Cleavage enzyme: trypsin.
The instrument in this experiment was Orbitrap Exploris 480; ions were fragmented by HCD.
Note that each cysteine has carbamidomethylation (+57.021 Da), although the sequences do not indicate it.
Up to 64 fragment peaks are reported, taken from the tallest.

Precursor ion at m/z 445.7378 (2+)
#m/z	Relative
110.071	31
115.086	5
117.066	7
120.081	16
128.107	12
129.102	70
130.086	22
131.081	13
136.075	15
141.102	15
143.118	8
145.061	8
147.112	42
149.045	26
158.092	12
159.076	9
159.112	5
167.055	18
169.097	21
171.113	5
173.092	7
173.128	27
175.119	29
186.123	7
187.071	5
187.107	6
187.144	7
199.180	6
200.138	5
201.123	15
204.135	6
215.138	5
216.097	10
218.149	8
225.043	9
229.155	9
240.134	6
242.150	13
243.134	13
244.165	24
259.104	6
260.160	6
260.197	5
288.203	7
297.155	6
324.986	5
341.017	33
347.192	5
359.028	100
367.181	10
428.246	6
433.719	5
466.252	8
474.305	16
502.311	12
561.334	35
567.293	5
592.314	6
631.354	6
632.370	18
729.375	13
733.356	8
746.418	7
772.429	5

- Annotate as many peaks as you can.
  561.33: y5, 175.12: y1, 632.37: y6, 474.31: y4, 158.09: y1-NH3, 145.06: b2, 746.42: y7, 288.20: y2, 117.07: a2, 259.10: b3

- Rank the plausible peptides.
  GSNASSVIR (0.99)

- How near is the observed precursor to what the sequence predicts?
  Error -0.8 ppm vs. calculated m/z 445.7381.

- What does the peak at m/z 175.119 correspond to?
  The signal at m/z 175.119 is annotated y1: the last residue (R), charge 1+.

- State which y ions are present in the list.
  y1, y2, y4, y5, y6 and y7.

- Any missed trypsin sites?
  Missed sites: 0.